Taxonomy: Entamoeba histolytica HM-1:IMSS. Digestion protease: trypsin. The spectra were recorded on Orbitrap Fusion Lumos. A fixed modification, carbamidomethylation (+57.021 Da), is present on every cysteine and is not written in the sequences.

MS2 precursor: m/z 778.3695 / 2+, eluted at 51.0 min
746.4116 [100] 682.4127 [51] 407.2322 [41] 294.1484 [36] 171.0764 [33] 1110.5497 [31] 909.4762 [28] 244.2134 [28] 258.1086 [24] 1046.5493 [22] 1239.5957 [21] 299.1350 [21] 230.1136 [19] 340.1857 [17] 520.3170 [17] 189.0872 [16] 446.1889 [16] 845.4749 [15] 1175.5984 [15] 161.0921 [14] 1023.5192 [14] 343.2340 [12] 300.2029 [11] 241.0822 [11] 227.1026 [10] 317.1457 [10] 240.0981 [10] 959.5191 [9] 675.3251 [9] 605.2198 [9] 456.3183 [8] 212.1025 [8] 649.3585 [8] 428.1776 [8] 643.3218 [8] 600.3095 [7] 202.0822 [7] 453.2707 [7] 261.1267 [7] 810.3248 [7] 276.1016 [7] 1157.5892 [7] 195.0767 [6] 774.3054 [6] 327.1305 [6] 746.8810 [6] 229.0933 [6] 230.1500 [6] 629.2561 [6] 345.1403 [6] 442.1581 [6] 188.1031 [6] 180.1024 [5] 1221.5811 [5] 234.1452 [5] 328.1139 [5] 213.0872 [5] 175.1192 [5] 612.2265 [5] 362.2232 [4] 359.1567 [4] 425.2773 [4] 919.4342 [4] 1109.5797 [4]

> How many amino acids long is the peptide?
Peptide length = 13 residues.

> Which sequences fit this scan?
STQESNYPEILM[+15.9949]K (prob. 99%)

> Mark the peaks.
* 161.0921 = a2
* 171.0764 = b2-18
* 189.0872 = b2
* 202.0822 = internal SN
* 212.1025 = internal TQ-18
* 227.1026 = internal PE
* 230.1136 = internal TQ
* 230.1500 = y2-64
* 240.0981 = internal QE-18
* 258.1086 = internal QE
* 261.1267 = internal LM[+15.9949]
* 294.1484 = y2
* 299.1350 = b3-18
* 317.1457 = b3
* 327.1305 = internal QES-18
* 340.1857 = internal PEI
* 343.2340 = y3-64
* 345.1403 = internal QES
* 359.1567 = internal TQE
* 407.2322 = y3
* 428.1776 = b4-18
* 446.1889 = b4
* 453.2707 = internal PEIL
* 456.3183 = y4-64
* 520.3170 = y4
* 600.3095 = internal PEILM[+15.9949]
* 629.2561 = b6-18
* 649.3585 = y5
* 675.3251 = y11-18(2+)
* 682.4127 = y6-64
* 746.4116 = y6
* 810.3248 = b7
* 845.4749 = y7-64
* 909.4762 = y7
* 959.5191 = y8-64
* 1023.5192 = y8
* 1046.5493 = y9-64
* 1110.5497 = y9
* 1175.5984 = y10-64
* 1221.5811 = y10-18
* 1239.5957 = y10

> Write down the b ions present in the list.
b2, b3, b4 and b7.

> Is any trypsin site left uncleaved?
The peptide contains none.